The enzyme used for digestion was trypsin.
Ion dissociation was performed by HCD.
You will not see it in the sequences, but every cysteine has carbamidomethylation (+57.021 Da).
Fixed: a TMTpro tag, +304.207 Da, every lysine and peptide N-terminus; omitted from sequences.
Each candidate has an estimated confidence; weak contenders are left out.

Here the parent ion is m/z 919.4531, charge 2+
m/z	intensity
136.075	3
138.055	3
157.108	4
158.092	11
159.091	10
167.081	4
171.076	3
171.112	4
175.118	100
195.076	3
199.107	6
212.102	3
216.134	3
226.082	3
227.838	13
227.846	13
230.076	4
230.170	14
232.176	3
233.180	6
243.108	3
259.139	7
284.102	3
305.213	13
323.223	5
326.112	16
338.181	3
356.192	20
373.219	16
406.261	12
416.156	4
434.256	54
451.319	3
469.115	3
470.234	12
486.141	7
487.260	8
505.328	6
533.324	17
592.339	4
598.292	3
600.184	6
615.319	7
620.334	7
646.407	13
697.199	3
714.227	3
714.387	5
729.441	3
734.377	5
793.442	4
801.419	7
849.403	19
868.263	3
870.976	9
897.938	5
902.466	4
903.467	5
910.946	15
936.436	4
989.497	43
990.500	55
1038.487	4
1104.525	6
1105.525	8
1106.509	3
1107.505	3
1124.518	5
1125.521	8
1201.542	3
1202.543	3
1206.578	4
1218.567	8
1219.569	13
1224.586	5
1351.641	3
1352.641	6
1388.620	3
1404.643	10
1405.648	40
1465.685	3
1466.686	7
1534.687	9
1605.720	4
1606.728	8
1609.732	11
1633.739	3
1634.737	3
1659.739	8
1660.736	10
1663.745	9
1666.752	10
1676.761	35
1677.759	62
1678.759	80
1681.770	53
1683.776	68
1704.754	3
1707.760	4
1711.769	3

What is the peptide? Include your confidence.
EWNDSTSVQNPTR
Assignment confidence: 0.99

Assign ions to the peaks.
157.108 y1-H2O; 158.092 y1-NH3; 159.091 immonium W; 175.118 y1; 259.139 y2-NH3; 305.213 tag ion; 356.192 y3-NH3; 373.219 y3; 406.261 a1; 416.156 int WND; 434.256 b1; 470.234 y4-NH3; 487.260 y4; 592.339 a2; 598.292 y5-NH3; 615.319 y5; 620.334 b2; 714.387 y6; 734.377 b3; 801.419 y7; 849.403 b4; 902.466 y8; 903.467 y8 M+1; 936.436 b5; 989.497 y9; 1104.525 y10; 1106.509 b7-H2O; 1107.505 b7-H2O M+1; 1124.518 b7; 1201.542 y11-NH3; 1202.543 y11-NH3 M+1; 1218.567 y11; 1351.641 b9; 1404.643 y12; 1465.685 b10

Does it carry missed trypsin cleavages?
No missed cleavages.

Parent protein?
Deoxynucleoside triphosphate triphosphohydrolase SAMHD1 (SAMHD1, Q9Y3Z3), residues 597 to 609.

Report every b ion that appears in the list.
b1, b2, b3, b4, b5, b7, b9 and b10.